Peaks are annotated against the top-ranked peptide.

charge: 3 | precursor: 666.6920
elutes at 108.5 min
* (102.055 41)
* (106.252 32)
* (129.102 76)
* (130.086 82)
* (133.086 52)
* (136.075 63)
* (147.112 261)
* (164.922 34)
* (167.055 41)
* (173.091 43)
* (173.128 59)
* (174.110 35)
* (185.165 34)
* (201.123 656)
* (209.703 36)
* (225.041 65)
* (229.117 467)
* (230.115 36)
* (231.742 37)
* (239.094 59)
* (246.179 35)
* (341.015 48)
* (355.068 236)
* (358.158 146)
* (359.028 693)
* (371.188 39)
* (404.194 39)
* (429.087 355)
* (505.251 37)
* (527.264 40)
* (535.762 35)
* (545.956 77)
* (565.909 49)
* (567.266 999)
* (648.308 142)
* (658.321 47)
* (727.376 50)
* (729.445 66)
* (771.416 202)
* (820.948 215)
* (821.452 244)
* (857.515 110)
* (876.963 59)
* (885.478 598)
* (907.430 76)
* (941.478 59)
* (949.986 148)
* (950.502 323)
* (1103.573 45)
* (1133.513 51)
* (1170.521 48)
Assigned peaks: {"147.112": "y1 +K", "246.179": "y2 +V", "729.445": "y6", "857.515": "y7 +Q", "771.416": "y13^2", "820.948": "y14^2 +V", "885.478": "y15^2 +E", "949.986": "y16^2 +E", "229.117": "b2 +VE", "358.158": "b3 +E", "727.376": "b6 +VNR", "535.762": "b9^2 +QQS", "876.963": "b15^2", "129.102": "y1-H2O", "130.086": "y1-NH3", "941.478": "y16-NH3^2", "201.123": "a2", "371.188": "int(QLE)", "527.264": "int(NRQQ)", "102.055": "imm(E)", "821.452": "y14^2 iso1"}
Suggested sequence: VEEVNRQQSAQLEQLVK - 99%
Theoretical neutral mass: 1997.0542 Da
Precursor error: +0.0 ppm
Share of listed intensity explained: 48%
Bonds covered: 10 of 16
Residues whose order the peaks leave open: N5-R6, Q7-S9, L12-L15

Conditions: The biological material was derived from Homo sapiens. Recorded for this sample: material: colorectal tissue, microdissected cells (FFPE); clinical group: normal mucosa. The peptides result from digestion with trypsin. Spectra were acquired by HCD fragmentation.